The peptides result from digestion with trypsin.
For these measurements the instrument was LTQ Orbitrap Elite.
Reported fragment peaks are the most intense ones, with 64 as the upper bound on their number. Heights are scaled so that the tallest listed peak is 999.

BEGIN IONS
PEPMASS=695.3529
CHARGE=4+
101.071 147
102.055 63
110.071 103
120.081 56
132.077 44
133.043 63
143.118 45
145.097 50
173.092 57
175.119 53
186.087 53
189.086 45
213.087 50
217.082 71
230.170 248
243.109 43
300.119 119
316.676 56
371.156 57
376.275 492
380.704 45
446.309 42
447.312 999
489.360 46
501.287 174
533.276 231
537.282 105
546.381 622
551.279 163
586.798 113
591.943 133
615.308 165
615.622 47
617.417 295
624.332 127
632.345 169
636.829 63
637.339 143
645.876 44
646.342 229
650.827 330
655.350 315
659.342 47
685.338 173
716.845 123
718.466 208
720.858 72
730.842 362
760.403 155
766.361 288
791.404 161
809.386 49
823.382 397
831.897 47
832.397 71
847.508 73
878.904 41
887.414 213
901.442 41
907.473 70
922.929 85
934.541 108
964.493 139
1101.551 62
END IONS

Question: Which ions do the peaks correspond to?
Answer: 101.07 imm Q | 102.06 imm E | 110.07 imm H | 120.08 imm F | 133.04 imm C(cam) | 145.10 internal TA-28 | 173.09 internal TA | 186.09 internal AN | 189.09 internal SE-28 | 217.08 internal SE | 230.17 whole tag | 243.11 internal NQ | 376.28 y1 | 447.31 y2 | 533.28 b3 | 546.38 y3 | 551.28 b8^2 | 586.80 b9^2 | 615.31 b10^2 | 617.42 y4 | 632.35 b4 | 650.83 b11^2 | 718.47 y5 | 730.84 b12^2 | 760.40 b5 | 766.36 b13^2 | 823.38 b14^2 | 847.51 y6 | 878.90 b15-17^2 | 887.41 b15^2 | 907.47 b6 | 922.93 b16^2 | 934.54 y7 | 964.49 b7 | 1101.55 b8

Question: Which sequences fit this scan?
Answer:
1. [TMT6plex]-SSEVQFGHAGAC[Carbamidomethyl]ANQASETAVAK[TMT6plex] - firm

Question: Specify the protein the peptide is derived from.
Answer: ATP-citrate synthase (Acly, P16638), residues 752 to 774.